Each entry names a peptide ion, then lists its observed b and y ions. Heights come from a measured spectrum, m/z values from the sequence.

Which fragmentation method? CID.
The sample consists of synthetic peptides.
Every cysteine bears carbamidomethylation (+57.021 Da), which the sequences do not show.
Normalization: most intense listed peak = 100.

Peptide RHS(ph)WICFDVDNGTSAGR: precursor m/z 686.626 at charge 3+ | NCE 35
232.140|4 y2; 294.167|7 b2; 303.178|4 y3; 331.664|1 y7^2
380.668|2 b5^2; 390.210|15 y4; 438.712|3 y9^2; 461.166|21 b3
491.257|10 y5; 496.226|2 y10^2; 534.218|14 b7^2; 548.279|25 y6
569.760|5 y11^2; 591.731|100 b8^2; 641.265|70 b9^2; 647.245|8 b4
649.775|15 y12^2; 662.322|36 y7; 698.779|17 b10^2; 706.317|2 y13^2
755.800|21 b11^2; 760.329|37 b5; 777.349|48 y8; 784.311|13 b12^2
799.357|6 y14^2; 834.835|4 b13^2; 876.417|15 y9; 878.351|1 b14^2
882.856|1 y15^2; 913.869|3 b15^2; 920.360|7 b6; 942.380|4 b16^2
991.444|9 y10; 1067.428|2 b7; 1138.512|5 y11; 1182.455|3 b8
1281.523|2 b9; 1298.543|2 y12

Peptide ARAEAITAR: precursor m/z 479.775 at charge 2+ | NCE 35
175.119|51 y1; 228.146|21 b2; 246.156|7 y2; 250.135|1 b5^2
266.166|1 y5^2; 299.183|3 b3; 330.687|14 y6^2; 347.204|27 y3
357.201|9 b7^2; 366.206|2 y7^2; 392.719|11 b8^2; 428.225|50 b4
444.257|13 y8^2; 460.288|27 y4; 499.262|13 b5; 531.325|72 y5
612.346|47 b6; 660.367|35 y6; 713.394|33 b7; 731.405|100 y7
784.431|60 b8

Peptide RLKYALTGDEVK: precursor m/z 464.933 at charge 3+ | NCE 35
135.600|4 b2^2; 147.113|10 y1; 245.629|2 y4^2; 246.181|79 y2
270.192|8 b2; 274.140|4 y5^2; 281.179|7 b4^2; 316.698|12 b5^2
324.664|8 y6^2; 373.240|38 b6^2; 375.224|12 y3; 381.206|8 y7^2
398.287|22 b3; 423.763|7 b7^2; 452.274|5 b8^2; 490.251|5 y4
498.256|3 y9^2; 509.788|37 b9^2; 547.272|56 y5; 561.351|25 b4
562.303|6 y10^2; 574.309|98 b10^2; 618.845|3 y11^2; 623.843|28 b11^2
632.388|29 b5; 648.320|100 y6; 745.472|12 b6; 761.404|26 y7
832.441|6 y8; 846.520|1 b7

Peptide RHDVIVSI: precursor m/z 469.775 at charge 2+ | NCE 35
219.134|61 y2; 294.167|3 b2; 311.177|6 b5^2; 318.202|14 y3
360.711|39 b6^2; 391.724|9 y7^2; 404.227|64 b7^2; 409.194|3 b3
431.286|8 y4; 508.263|12 b4; 530.355|2 y5; 621.347|41 b5
720.415|100 b6; 807.447|13 b7

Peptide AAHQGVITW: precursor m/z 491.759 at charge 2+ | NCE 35
205.097|55 y1; 280.140|3 b3; 306.145|92 y2; 389.714|13 b8^2
408.199|2 b4; 419.229|26 y3; 456.240|3 y8^2; 465.220|3 b5
564.289|43 b6; 575.319|2 y5; 677.373|100 b7; 703.377|3 y6
778.421|95 b8; 840.436|1 y7

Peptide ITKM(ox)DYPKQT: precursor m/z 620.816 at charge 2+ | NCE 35
248.124|16 y2; 343.234|23 b3; 376.219|7 y3; 384.683|6 b6^2
433.210|4 b7^2; 473.272|56 y4; 497.257|30 b8^2; 513.750|39 y8^2
561.287|100 b9^2; 564.274|41 y9^2; 605.296|77 b5; 636.335|46 y5
751.362|14 y6; 768.360|43 b6; 865.412|7 b7; 898.398|17 y7
993.507|30 b8; 1026.492|16 y8

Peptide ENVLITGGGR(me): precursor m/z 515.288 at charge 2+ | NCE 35
189.135|17 y1; 231.127|1 y5^2; 244.093|7 b2; 246.156|3 y2
287.669|4 y6^2; 303.178|97 y3; 343.161|22 b3; 344.211|5 y7^2
360.199|37 y4; 393.745|4 y8^2; 450.767|7 y9^2; 456.245|16 b4
461.247|100 y5; 569.329|21 b5; 574.331|45 y6; 670.377|13 b6
687.415|35 y7; 727.398|6 b7; 784.420|5 b8; 786.483|8 y8
841.441|9 b9; 900.526|2 y9

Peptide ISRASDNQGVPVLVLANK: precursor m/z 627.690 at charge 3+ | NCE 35
332.193|2 y3; 427.279|52 y8^2; 436.715|4 b8^2; 445.277|4 y4
465.225|7 b9^2; 476.813|2 y9^2; 515.294|80 b5; 544.345|4 y5
563.286|3 b11^2; 569.353|1 y11^2; 612.820|4 b12^2; 657.429|8 y6
669.362|4 b13^2; 718.896|5 b14^2; 744.363|1 b7; 756.498|2 y7
762.923|1 y15^2; 775.438|4 b15^2; 810.957|2 b16^2; 853.551|100 y8
867.979|1 b17^2; 872.422|1 b8; 929.444|4 b9; 1009.640|3 y10
1028.512|22 b10

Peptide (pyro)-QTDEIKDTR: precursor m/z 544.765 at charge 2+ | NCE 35
175.119|2 y1; 276.167|87 y2; 316.690|2 y5^2; 328.114|2 b3
381.211|3 y6^2; 391.194|7 y3; 438.725|3 y7^2; 457.157|10 b4
519.289|13 y4; 570.241|4 b5; 632.373|9 y5; 698.336|1 b6
813.362|100 b7

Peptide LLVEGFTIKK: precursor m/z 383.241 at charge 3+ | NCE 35
227.175|59 b2; 326.244|3 b3; 461.274|12 y8^2; 517.816|100 y9^2
693.429|12 y6

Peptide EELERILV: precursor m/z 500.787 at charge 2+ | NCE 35
231.170|47 y2; 250.681|2 y4^2; 259.092|11 b2; 329.164|18 b5^2
344.254|9 y3; 371.745|18 y6^2; 372.177|9 b3; 385.706|9 b6^2
436.266|2 y7^2; 442.248|100 b7^2; 629.398|22 y5; 657.320|5 b5
742.482|29 y6; 770.404|22 b6; 871.525|4 y7; 883.488|20 b7